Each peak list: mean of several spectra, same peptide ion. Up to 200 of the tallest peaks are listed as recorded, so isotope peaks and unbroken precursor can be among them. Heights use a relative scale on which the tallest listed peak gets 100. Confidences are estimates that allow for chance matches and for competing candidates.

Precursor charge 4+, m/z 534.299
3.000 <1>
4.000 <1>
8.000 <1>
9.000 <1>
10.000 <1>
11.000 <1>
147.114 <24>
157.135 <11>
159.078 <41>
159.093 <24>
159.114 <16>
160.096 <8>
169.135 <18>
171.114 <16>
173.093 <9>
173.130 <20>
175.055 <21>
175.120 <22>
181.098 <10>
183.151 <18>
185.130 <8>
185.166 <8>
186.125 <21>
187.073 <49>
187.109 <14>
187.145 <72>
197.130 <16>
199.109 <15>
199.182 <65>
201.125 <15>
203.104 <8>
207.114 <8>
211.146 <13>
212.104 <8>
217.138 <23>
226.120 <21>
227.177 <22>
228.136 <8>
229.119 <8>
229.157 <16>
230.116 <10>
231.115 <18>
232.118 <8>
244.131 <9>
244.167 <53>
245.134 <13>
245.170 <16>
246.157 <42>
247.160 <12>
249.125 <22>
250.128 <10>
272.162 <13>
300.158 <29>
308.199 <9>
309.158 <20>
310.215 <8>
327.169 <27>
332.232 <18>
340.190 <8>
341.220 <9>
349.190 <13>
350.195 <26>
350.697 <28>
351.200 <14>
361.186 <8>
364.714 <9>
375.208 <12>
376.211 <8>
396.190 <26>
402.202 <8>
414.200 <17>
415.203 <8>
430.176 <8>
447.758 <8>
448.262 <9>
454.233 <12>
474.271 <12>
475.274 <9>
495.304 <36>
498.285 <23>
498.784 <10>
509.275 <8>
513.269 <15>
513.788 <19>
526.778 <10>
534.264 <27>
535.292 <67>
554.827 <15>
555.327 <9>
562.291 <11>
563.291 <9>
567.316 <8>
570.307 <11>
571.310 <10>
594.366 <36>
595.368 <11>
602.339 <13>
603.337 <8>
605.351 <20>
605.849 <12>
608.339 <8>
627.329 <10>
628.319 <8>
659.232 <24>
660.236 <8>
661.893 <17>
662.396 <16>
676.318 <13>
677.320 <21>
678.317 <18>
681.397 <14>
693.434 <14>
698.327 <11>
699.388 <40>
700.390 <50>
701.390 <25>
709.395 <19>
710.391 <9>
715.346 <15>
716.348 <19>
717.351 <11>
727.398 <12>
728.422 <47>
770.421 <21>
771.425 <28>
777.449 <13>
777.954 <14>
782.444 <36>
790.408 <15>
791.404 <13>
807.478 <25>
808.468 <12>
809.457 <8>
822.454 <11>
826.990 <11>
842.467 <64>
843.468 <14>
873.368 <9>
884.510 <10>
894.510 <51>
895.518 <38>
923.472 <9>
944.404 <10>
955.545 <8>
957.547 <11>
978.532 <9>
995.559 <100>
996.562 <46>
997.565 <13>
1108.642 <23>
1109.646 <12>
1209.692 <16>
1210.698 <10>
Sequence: DAIPTQSVLTITSNVVYGKK
Assignment confidence: high
Molecular formula: C95H160N24O31 | Bonds covered: 12 of 19 | Protein's organism: Escherichia coli
Assignments:
  147.11 y1
  159.08 a2
  187.07 b2
  272.16 a3
  300.16 b3
  309.16 internal PTQ-18
  327.17 internal PTQ
  332.23 y3
  349.19 internal YGK
  402.20 internal TSNV
  414.20 internal PTQS
  415.20 internal PTQS isotope
  447.76 y8(2+)
  448.26 internal VYGK
  498.29 y9(2+)
  498.78 y9(2+) isotope
  513.27 internal PTQSV
  554.83 y10(2+)
  555.33 y10(2+) isotope
  594.37 y5
  595.37 y5 isotope
  605.35 y11(2+)
  605.85 y11(2+) isotope
  661.89 y12(2+)
  662.40 y12(2+) isotope
  693.43 y6
  807.48 y7
  808.47 y7 isotope
  894.51 y8
  895.52 y8 isotope
  978.53 y9-17
  995.56 y9
  996.56 y9 isotope
  997.57 y9 2nd isotope
  1108.64 y10
  1109.65 y10 isotope
  1209.69 y11
  1210.70 y11 isotope

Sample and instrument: Species of origin: Escherichia coli. MS/MS fragmentation: HCD.